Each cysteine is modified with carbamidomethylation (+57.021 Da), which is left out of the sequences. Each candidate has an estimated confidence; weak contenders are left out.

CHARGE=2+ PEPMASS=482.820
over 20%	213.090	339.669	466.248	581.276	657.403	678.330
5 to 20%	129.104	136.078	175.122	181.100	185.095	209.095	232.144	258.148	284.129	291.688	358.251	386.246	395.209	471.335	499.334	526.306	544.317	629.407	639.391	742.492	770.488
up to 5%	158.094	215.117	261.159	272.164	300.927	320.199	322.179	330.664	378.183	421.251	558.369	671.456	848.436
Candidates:
#1 LT(-h2o)PIVVVNK [very low]
Observed mass: 963.625 Da
Fragment ions: 261.16 y2, 558.37 y5, 671.46 y6

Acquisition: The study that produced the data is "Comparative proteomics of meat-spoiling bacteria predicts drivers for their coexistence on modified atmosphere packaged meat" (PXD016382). Sample conditions: material: bacterial cells; medium: meat simulation medium; time: exponential growth phase. Proteolytic enzyme: trypsin. Spectra from Q Exactive HF-X, fragmentation method HCD.